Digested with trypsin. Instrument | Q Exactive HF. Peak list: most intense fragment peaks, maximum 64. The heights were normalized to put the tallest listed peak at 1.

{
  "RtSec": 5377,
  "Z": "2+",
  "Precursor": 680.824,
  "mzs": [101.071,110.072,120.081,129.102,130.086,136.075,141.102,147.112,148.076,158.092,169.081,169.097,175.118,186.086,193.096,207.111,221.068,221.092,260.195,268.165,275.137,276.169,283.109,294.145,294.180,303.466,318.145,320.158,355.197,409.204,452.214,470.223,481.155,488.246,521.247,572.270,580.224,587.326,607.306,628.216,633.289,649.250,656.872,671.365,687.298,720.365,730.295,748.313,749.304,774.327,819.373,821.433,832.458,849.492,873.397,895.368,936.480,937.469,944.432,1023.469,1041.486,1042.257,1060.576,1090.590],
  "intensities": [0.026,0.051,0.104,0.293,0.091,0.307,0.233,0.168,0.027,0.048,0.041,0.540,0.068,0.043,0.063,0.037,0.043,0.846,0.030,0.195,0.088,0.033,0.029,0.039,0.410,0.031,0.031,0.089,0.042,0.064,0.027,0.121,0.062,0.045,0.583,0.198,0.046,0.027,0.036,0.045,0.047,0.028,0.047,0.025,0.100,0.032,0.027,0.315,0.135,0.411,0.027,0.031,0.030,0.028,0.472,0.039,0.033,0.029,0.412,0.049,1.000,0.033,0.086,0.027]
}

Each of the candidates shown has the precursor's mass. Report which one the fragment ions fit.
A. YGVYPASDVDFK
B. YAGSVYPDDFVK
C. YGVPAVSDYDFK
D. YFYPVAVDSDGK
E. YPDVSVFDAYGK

C; YGVPAVSDYDFK. For the b and y ions, the match counts are 7 for A, 2 for B, 13 for C, 1 for D and 1 for E.

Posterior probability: 99%
Fragment ions:
y9: 1041.49
b2: 221.09
y9 2+: 521.25
internal-PA: 169.10
y7: 873.40
y8: 944.43
y6: 774.33
y2: 294.18
immonium Y: 136.08
y1-H2O: 129.10
internal-PA-CO: 141.10
y4: 572.27
internal-VPA: 268.17
y1: 147.11
internal-PAVSD: 470.22
immonium F: 120.08
y5: 687.30
y1-NH3: 130.09
b3: 320.16
y3: 409.20
a2: 193.10
internal-SDYD: 481.16
y9-H2O: 1023.47
internal-PAVSDY: 633.29
b5: 488.25
internal-PAVS: 355.20
y2-H2O: 276.17